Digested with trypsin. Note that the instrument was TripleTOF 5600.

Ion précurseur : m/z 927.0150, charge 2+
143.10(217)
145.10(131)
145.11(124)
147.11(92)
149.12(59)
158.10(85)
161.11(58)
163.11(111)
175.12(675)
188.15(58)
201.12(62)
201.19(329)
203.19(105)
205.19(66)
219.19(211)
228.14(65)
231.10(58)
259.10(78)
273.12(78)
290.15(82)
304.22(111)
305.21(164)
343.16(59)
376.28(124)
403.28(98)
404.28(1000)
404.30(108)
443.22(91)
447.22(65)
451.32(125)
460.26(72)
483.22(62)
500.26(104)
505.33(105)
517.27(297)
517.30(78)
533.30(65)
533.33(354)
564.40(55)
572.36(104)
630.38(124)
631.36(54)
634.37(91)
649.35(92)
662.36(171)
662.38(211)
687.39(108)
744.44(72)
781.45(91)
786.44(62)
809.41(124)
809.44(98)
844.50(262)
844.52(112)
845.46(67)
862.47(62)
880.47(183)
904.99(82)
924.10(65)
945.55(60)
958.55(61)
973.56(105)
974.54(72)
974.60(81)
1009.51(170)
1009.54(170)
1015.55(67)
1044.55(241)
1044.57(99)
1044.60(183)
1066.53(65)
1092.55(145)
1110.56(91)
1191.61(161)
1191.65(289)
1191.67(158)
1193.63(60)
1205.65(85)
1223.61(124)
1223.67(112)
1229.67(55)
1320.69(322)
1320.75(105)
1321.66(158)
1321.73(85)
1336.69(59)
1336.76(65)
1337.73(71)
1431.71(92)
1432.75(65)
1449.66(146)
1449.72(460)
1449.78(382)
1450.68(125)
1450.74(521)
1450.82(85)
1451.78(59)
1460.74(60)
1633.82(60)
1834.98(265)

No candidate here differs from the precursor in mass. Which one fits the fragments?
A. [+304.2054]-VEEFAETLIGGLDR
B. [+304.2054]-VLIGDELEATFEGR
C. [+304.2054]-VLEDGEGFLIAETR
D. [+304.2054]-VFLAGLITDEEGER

It's A: [+304.2054]-VEEFAETLIGGLDR.

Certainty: secure
Peak assignments: 175.12 -> y1, 273.12 -> y2-NH3, 290.15 -> y2, 343.16 -> internal GGLD, 376.28 -> a1, 404.28 -> b1, 443.22 -> y4-NH3, 460.26 -> y4, 505.33 -> a2, 517.27 -> y5, 533.33 -> b2, 634.37 -> a3, 662.36 -> b3, 809.44 -> b4, 844.50 -> y8, 862.47 -> b5-H2O, 880.47 -> b5, 1009.51 -> b6, 1044.57 -> y10, 1092.55 -> b7-H2O, 1110.56 -> b7, 1191.65 -> y11, 1205.65 -> b8-H2O, 1320.69 -> y12, 1336.76 -> b9, 1431.71 -> y13-H2O, 1432.75 -> b11-H2O, 1449.72 -> y13, 1450.74 -> b11